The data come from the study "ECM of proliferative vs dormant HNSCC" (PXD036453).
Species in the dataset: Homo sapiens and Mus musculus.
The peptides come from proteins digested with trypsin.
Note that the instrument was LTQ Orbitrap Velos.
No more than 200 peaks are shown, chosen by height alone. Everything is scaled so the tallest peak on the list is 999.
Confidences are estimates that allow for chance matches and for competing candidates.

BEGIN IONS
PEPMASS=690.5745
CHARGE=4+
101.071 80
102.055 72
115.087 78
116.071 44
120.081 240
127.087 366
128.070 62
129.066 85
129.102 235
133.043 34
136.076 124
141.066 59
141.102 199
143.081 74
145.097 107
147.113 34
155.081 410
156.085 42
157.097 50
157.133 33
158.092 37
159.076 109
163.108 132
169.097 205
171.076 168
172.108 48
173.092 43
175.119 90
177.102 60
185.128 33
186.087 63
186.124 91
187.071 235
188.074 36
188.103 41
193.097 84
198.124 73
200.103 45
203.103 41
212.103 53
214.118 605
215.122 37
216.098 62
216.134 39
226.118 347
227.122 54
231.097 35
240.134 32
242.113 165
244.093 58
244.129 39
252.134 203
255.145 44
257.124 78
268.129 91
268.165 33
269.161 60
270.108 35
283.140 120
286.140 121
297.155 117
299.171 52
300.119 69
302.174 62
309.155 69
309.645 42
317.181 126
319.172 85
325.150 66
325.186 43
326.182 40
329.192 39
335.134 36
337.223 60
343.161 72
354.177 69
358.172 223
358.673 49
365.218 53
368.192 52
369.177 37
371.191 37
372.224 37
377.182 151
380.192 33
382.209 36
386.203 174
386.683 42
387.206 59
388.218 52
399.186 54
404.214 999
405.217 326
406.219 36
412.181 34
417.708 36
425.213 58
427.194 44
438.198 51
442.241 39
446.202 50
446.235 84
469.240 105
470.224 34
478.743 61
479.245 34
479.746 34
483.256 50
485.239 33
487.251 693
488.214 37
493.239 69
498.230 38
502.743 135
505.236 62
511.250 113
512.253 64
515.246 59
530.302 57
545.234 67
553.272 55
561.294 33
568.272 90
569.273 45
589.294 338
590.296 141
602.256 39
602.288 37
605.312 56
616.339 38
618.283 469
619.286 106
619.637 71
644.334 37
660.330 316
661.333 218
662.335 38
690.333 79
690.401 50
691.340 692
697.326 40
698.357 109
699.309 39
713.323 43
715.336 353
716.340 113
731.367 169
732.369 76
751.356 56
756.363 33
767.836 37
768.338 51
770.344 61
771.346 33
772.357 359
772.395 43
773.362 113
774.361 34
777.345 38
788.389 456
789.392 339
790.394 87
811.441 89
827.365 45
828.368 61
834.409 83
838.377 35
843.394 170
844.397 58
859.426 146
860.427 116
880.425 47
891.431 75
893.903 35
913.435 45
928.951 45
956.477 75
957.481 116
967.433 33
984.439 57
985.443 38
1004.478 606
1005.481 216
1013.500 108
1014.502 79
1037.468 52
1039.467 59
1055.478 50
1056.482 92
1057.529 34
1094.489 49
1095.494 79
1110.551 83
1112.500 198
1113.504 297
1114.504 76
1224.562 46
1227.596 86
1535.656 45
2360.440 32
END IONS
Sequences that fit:
1. QGPSGASGERGPP(ox)GPMGPP(ox)GLAGPP(ox)GESGR: 0.10
2. QGPSGASGERGPP(ox)GP(ox)MGPPGLAGPP(ox)GESGR: 0.05
3. QGPSGASGERGPP(ox)GPMGP(ox)PGLAGPP(ox)GESGR: 0.05
4. QGPSGASGERGP(ox)P(ox)GPMGPPGLAGPP(ox)GESGR: 0.05
5. other: 0.75
Observed mass: 2758.269 Da
Marked peaks for the first candidate: 101.071 (a(1)) | 102.055 (immonium E) | 158.092 (a(2)) | 175.119 (y(1)) | 186.087 (b(2)) | 216.098 (y(4)-NH3^2+) | 255.145 (a(3)) | 283.140 (b(3)) | 309.645 (y(6)^2+) | 319.172 (y(3)) | 358.172 (y(7)^2+) | 358.673 (y(7)^2+ 13C) | 386.683 (y(8)^2+) | 427.194 (b(5)) | 478.743 (y(10)^2+) | 479.245 (y(10)^2+ 13C) | 479.746 (y(10)^2+ 13C2) | 488.214 (y(5)-NH3) | 498.230 (b(6)) | 505.236 (y(5)) | 618.283 (y(6)) | 619.286 (y(6) 13C) | 697.326 (y(7)-H2O) | 715.336 (y(7)) | 716.340 (y(7) 13C) | 772.357 (y(8)) | 773.362 (y(8) 13C) | 774.361 (y(8) 13C2) | 843.394 (y(9)) | 844.397 (y(9) 13C) | 956.477 (y(10)) | 984.439 (b(11)) | 985.443 (b(11) 13C) | 1013.500 (y(11)) | 1014.502 (y(11) 13C)